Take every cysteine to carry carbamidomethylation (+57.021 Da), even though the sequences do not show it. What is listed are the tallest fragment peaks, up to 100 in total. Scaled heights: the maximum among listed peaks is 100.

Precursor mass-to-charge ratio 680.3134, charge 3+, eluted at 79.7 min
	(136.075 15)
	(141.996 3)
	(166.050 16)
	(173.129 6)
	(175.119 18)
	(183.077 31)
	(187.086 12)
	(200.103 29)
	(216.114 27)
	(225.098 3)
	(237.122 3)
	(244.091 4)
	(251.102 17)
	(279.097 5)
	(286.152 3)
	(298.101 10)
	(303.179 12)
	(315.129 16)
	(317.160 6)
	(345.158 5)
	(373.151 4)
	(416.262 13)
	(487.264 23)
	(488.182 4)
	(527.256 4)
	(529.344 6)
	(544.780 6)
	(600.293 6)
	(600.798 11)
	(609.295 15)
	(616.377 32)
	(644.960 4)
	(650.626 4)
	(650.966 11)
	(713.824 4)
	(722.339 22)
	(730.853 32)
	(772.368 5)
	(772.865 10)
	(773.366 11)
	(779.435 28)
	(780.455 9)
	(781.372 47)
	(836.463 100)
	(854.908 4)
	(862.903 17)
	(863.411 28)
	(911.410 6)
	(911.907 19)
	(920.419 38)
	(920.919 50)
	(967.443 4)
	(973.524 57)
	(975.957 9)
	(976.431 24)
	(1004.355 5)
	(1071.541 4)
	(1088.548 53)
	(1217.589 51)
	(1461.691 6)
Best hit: unknown

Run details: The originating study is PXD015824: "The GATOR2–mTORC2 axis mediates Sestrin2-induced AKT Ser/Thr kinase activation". The biological source of the sample is Homo sapiens. Conditions of this sample: strain: HepG2; material: cell lysate; extract: anti-Flag pull-down; time: 24 h after adenovirus. The peptides come from proteins digested with trypsin. The instrument was Orbitrap Fusion, and the fragmentation method was HCD.